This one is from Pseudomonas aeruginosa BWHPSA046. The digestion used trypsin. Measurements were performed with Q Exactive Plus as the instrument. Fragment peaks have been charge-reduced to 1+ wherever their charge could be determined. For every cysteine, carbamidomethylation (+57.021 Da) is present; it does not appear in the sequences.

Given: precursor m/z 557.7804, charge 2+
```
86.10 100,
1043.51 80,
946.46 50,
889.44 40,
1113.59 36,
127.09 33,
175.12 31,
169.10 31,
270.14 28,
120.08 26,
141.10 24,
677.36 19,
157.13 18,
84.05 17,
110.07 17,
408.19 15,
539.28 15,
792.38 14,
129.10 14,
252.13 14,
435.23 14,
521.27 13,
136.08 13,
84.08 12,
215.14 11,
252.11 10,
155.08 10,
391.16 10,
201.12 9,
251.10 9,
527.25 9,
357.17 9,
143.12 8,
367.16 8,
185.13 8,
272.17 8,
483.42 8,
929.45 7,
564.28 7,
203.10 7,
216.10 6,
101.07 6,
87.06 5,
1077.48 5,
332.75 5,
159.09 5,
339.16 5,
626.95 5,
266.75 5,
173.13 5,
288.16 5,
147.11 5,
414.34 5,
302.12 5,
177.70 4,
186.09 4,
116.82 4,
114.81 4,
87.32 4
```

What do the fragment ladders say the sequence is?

Taking the precursor at m/z 557.7804 with its charge of 2+, we get a neutral mass of 1113.546 Da.

Series: y; read from: C-terminus; start: water plus a proton (19.018):
y1 175.12: +156.10 = R
y2 272.17: +97.05 = P
y3 435.23: +163.06 = Y
y4 564.28: +129.05 = E
y5 677.36: +113.08 = L/I
y6 792.38: +115.02 = D
y7 889.44: +97.06 = P
y8 946.46: +57.02 = G
y9 1043.51: +97.05 = P
Spacing between the final y ion and MH+: 71.04 = A

Result: APGPDLEYPR, 1113.545 Da (calculated). The ladders do not distinguish L from I.

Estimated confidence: 99%
Peak assignments: y1 +R = 175.12; y2 +P = 272.17; y3 +Y = 435.23; y4 +E = 564.28; y5 +L = 677.36; y6 +D = 792.38; y7 +P = 889.44; y8 +G = 946.46; y9 +P = 1043.51; b2 +AP = 169.10; a2 = 141.10; int(PG-CO) = 127.09; int(PG) = 155.08; int(PGP) = 252.13; int(PGPD) = 367.16; E-H2O immonium = 84.05; L/I immonium = 86.10; Y immonium = 136.08